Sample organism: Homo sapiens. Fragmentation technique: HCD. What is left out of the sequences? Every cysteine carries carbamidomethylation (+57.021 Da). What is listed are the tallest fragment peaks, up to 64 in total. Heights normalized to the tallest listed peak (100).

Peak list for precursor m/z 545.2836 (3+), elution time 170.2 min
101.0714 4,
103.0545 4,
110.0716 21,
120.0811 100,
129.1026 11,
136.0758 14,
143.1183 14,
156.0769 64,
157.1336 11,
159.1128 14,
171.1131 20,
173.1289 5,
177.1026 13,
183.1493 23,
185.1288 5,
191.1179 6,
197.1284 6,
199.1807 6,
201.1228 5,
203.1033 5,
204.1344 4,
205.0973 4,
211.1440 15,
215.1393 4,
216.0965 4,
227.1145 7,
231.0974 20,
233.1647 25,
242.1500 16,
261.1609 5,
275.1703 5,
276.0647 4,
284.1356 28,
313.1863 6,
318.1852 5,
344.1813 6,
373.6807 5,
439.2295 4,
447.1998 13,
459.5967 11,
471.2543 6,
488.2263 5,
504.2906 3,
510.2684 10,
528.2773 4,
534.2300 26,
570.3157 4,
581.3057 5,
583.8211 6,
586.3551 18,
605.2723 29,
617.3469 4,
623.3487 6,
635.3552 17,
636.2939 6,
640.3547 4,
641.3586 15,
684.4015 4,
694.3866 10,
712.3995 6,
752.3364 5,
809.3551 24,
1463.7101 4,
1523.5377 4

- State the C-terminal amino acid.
  H, histidine.

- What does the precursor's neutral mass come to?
  A neutral mass of 1632.829 Da follows from (m/z − 1.00728) × 3.

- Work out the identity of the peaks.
  y1 +H = 156.0769, y2 +A = 227.1145, y3 +G = 284.1356, y4 +Y = 447.1998, y5 +S = 534.2300, y6 +A = 605.2723, y7 +F = 752.3364, y8 +G = 809.3551, b2 +LG = 171.1131, b3 +A = 242.1500, b8 = 641.3586, b9 +A = 712.3995, b8-H2O = 623.3487, b9-H2O = 694.3866, a2 = 143.1183, a9 = 684.4015, int(AL-CO) = 157.1336, int(LS-CO) = 173.1289, int(GF-CO) = 177.1026, int(AL) = 185.1288, int(LS) = 201.1228, int(GF) = 205.0973, int(SGA) = 216.0965, int(AALG) = 313.1863, immonium H = 110.0716, immonium F = 120.0811, immonium Y = 136.0758

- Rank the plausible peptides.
    LGALSGAAALGFASYGAH, 0.99

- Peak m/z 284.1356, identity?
  The peak at m/z 284.1356 is the ion y3, which here means the last 3 residues (GAH), charge 1+.

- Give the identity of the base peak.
  That peak, m/z 120.0811, is immonium F: the immonium ion of phenylalanine.

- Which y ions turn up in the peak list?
  y1, y2, y3, y4, y5, y6, y7 and y8.

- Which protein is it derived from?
  Transmembrane protein 256 (TMEM256, Q8N2U0), residues 11 to 28.